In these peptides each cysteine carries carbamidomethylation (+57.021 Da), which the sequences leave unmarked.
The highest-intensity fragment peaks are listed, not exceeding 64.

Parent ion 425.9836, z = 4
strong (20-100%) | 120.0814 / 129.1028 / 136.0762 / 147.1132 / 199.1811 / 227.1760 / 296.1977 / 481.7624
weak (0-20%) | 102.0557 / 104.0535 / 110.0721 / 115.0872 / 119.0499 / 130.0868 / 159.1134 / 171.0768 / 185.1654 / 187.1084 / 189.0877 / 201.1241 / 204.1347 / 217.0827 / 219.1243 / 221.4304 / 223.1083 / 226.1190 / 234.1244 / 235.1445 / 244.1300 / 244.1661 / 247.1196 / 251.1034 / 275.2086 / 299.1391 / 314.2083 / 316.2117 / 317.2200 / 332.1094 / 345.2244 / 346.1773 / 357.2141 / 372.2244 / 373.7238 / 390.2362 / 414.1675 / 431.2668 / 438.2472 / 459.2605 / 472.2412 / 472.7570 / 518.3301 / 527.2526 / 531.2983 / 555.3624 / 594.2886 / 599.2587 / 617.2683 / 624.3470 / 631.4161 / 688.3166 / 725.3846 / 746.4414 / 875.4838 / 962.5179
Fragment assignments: 102.06 imm. E; 129.10 y1-H2O; 130.09 y1-NH3; 136.08 imm. Y; 147.11 y1; 187.11 y3-NH3++; 189.09 int(SE-CO); 199.18 a2; 201.12 int(IS); 217.08 int(SE); 223.11 int(SY-CO); 227.18 b2; 244.13 int(KD); 251.10 int(SY); 275.21 y2; 296.20 b3-H2O; 314.21 b3; 316.21 y5++; 332.11 int(SED); 357.21 int(DLK); 372.22 y3-H2O; 373.72 y6++; 390.24 y3; 414.17 int(SYY); 438.25 y7++; 459.26 b4-H2O; 472.24 int(DLKD); 472.76 y8-H2O++; 481.76 y8++; 518.33 y4; 527.25 int(ISYY); 531.30 y9++; 631.42 y5; 746.44 y6; 875.48 y7; 962.52 y8
Top candidate: IISYYVSEDLKDKK
Estimated probability: 99%
Formula: C78H125N17O25; Calculated mass: 1699.9033 Da; Cleavages seen: 11 of 13; Protein's organism: Homo sapiens

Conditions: The sample under study is from Homo sapiens. Fragmented by HCD.